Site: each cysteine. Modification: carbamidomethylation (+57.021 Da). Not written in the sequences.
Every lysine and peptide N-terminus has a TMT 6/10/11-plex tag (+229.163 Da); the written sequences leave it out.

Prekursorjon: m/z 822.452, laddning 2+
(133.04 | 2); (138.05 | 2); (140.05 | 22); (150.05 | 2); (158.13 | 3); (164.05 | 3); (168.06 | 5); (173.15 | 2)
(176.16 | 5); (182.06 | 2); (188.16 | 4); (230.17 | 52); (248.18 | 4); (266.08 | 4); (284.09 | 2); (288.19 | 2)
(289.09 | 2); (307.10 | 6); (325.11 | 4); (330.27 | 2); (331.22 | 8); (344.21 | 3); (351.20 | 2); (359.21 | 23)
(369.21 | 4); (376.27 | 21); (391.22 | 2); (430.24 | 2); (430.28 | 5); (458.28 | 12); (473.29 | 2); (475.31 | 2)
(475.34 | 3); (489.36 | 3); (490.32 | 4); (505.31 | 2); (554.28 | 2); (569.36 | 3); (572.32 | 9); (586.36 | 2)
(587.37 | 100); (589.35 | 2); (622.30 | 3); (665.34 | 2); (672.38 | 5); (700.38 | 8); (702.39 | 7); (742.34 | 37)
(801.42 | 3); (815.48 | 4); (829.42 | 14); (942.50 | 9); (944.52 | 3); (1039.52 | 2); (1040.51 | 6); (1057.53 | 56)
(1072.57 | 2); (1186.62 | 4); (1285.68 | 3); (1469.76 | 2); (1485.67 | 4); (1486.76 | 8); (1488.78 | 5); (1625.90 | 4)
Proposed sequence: EVNQELDPNK, confident
PTMs: only the fixed ones; Intensity explained: 68%; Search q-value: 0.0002; Protein match: Translocon-associated protein subunit gamma (NEMVEDRAFT_v1g243762, A7S9J2); Residues: 97-106
Labelled peaks:
- y1 +K, 376.27
- y2 +N, 490.32
- y3 +P, 587.37
- y4 +D, 702.39
- y5 +L, 815.48
- y6 +E, 944.52
- y7 +Q, 1072.57
- y8 +N, 1186.62
- y9 +V, 1285.68
- b1 +E, 359.21
- b2 +V, 458.28
- b3 +N, 572.32
- b4 +Q, 700.38
- b5 +E, 829.42
- b6 +L, 942.50
- b7 +D, 1057.53
- y2-17, 473.29
- y3-18, 569.36
- b7-18, 1039.52
- b7-17, 1040.51
- a1, 331.22
- a2, 430.28
- a4, 672.38
- a5, 801.42
- tag ion, 230.17

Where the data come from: Source organism: Nematostella vectensis. Sample conditions: material: decellularized mesoglea (extracellular matrix). Digest: trypsin. MS used: Q Exactive.